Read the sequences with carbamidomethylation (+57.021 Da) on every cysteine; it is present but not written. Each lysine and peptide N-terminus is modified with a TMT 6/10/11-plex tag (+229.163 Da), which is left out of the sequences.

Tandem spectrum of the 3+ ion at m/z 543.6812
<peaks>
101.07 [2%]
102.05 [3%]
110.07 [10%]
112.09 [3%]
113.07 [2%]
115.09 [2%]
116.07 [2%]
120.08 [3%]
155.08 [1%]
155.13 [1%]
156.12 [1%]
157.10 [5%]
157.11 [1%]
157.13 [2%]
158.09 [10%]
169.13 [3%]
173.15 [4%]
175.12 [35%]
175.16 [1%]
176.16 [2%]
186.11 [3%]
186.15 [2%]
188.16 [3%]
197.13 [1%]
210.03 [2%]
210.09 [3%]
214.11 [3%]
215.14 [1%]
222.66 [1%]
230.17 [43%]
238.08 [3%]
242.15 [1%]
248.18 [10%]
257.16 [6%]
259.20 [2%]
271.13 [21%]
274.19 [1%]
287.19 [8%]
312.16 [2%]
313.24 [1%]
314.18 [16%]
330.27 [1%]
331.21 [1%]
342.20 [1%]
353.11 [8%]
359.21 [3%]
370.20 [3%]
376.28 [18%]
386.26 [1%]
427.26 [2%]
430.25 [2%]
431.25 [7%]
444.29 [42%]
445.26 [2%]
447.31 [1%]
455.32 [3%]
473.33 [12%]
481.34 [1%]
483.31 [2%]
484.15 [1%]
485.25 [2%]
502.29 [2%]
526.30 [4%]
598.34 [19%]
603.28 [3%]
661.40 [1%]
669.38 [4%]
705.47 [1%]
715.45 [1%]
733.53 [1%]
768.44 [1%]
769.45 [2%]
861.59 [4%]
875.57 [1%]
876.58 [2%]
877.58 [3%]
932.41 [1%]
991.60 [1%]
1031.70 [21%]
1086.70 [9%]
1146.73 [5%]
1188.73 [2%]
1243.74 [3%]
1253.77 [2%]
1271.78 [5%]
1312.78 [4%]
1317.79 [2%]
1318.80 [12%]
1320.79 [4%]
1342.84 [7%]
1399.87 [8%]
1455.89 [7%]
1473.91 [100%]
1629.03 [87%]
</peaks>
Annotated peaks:
immonium Q: 101.07
intact tag: 230.17
a1: 259.20
b1: 287.19
y1: 376.28
a3: 455.32
b3: 483.31
b4: 598.34
b5: 669.38
y2: 733.53
b6: 768.44
y3: 861.59
y5: 1031.70
y6: 1146.73
b8: 1253.77
y8: 1342.84
parent: 1629.03
Leading candidate: GPVDAVQKK
Posterior probability: 0.90
Next best: none in contention
Formula: C65[13C]12H132N15[15N]3O19
Calculated mass: 1628.0230 Da
Precursor error: -0.7 ppm
Matched intensity: 34%
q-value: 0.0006
Source protein: Plexin-B2 (PLXNB2, O15031)
Protein's organism: Homo sapiens
Precursor neutral mass: 1628.022 Da
Residues the ladder does not order: P2-V3

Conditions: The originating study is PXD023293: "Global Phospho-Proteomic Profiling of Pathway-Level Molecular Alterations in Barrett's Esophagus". The sample is from Homo sapiens. Sample conditions: material: esophageal biopsy; multiplexed: Barrett's esophagus, paired adjacent normal and non-Barrett's control biopsies. The digestion used trypsin. Instrument | Q Exactive HF-X. Charge deconvolution was applied to those fragments whose charge was readable.